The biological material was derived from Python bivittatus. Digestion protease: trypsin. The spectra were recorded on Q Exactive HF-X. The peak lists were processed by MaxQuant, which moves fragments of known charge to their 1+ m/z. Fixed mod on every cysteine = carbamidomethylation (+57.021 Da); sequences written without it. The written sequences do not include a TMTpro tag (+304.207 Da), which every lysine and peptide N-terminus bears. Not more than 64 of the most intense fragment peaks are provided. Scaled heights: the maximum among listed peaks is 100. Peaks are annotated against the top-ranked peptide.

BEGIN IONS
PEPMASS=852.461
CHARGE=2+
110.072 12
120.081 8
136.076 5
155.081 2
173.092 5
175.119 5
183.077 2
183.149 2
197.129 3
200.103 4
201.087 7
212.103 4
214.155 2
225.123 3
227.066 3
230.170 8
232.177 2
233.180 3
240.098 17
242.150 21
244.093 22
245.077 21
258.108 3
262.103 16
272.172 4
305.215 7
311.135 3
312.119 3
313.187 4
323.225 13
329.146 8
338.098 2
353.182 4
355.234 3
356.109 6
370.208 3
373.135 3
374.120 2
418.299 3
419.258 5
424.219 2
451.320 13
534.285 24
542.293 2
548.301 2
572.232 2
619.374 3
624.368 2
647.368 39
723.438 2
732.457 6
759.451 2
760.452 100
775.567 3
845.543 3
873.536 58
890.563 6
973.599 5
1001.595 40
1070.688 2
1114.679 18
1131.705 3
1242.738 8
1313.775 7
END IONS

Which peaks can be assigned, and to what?
173.092 (int(AE-CO)); 183.077 (int(AE-H2O)); 200.103 (int(QA)); 201.087 (int(AE)); 214.155 (int(LQ-CO)); 240.098 (int(EQ-H2O)); 242.150 (int(LQ)); 244.093 (y2-H2O); 245.077 (y2-NH3); 258.108 (int(EQ)); 262.103 (y2); 305.215 (whole tag); 311.135 (int(QAE-H2O)); 313.187 (int(LQA)); 329.146 (int(QAE)); 355.234 (int(LLQ)); 370.208 (int(QLQ)); 373.135 (y3-H2O); 374.120 (y3-NH3); 419.258 (b1); 534.285 (b2); 572.232 (y5-H2O); 619.374 (a3); 647.368 (b3); 732.457 (a4); 760.452 (b4); 845.543 (a5); 873.536 (b5); 973.599 (a6); 1001.595 (b6); 1114.679 (b7); 1242.738 (b8); 1313.775 (b9)

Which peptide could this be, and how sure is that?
{"NDLLLQLQAEQD": 0.99}

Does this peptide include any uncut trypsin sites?
No.